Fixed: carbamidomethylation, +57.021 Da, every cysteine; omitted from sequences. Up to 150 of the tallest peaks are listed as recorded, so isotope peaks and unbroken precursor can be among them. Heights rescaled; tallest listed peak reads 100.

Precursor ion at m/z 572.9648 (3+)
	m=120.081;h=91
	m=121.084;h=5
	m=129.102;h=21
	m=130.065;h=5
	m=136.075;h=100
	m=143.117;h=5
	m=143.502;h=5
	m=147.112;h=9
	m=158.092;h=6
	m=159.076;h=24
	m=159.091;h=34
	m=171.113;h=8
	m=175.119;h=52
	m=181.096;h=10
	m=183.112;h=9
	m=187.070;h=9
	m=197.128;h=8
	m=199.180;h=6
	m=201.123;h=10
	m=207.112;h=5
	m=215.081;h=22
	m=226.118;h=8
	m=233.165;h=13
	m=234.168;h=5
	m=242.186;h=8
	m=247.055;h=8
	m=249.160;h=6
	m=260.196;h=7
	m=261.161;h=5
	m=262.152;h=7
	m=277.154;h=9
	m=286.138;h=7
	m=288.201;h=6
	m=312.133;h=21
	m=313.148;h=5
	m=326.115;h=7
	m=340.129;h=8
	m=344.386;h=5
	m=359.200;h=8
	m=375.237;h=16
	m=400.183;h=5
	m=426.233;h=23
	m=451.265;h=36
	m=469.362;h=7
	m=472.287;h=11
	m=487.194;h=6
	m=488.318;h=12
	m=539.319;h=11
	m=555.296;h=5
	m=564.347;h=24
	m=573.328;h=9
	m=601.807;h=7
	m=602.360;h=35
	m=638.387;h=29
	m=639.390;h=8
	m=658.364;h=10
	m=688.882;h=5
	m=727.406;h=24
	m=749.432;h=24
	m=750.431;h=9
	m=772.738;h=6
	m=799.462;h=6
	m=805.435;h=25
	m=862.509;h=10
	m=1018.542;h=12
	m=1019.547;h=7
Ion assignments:
136.075 → imm. Y
175.119 → y1
451.265 → y3
159.091 → imm. W
727.406 → y5
564.347 → y4
159.076 → a2
1018.542 → y8
187.070 → b2
1019.547 → y8 M+1
286.138 → b3
288.201 → y2
158.092 → y1-NH3
400.183 → b4
Suggested sequence: DAVNWLGYAYLYIR
Match confidence: firm
Runners-up: nothing close
Mods: none | Chemical formula: C83H117N19O21 | Share of listed intensity explained: 36% | Species: Homo sapiens | Measured neutral mass: 1715.873 Da

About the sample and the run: The sample was prepared from Homo sapiens. Conditions of this sample: strain: UM-UC-3; material: cultured cells; genotype: HDAC5 overexpression (lentiviral); health: urothelial carcinoma; medium: DMEM GlutaMAX with 10% fetal calf serum. The proteins were cleaved with trypsin. Setup: Q Exactive, HCD.